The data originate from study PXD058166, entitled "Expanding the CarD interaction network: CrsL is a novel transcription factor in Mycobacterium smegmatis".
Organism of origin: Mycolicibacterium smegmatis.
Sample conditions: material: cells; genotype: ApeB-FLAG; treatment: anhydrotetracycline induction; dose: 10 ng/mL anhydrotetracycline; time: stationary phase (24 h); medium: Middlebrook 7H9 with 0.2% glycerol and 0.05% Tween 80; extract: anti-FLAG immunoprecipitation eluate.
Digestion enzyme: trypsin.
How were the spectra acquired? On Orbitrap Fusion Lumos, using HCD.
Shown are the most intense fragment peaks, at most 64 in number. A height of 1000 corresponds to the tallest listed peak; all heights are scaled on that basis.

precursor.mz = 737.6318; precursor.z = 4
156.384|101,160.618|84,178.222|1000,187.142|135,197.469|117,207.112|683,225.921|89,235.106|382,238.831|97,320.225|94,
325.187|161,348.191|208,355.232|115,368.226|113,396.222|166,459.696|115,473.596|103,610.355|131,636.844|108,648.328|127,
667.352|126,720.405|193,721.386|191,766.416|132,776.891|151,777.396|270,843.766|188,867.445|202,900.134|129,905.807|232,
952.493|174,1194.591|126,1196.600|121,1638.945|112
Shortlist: {"SFIAGILEHANEISAVTNQWVNSYKR": 0.90}
Modifications: none | Molecular formula: C132H203N37O40 | Monoisotopic mass: 2946.4988 Da | Matched intensity: 45% | Bond coverage: 10 of 25 | Neutral mass: 2946.498 Da | Residues the ladder does not order: S1-F2, G5-I13, S14-A15, N18-Q19, N22-R26
Annotated peaks:
156.384|101 ?,160.618|84 ?,178.222|1000 ?,187.142|135 ?,197.469|117 ?,207.112|683 a2,225.921|89 ?,235.106|382 b2,238.831|97 ?,320.225|94 ?,
325.187|161 ?,348.191|208 b3,355.232|115 int. IAGI,368.226|113 ?,396.222|166 ?,459.696|115 ?,473.596|103 ?,610.355|131 ?,636.844|108 ?,648.328|127 y10(2+),
667.352|126 y5,720.405|193 ?,721.386|191 ?,766.416|132 y6,776.891|151 y13(2+),777.396|270 b15(2+),843.766|188 y22(3+),867.445|202 y23(3+),900.134|129 ?,905.807|232 ?,
952.493|174 y7,1194.591|126 y9,1196.600|121 ?,1638.945|112 ?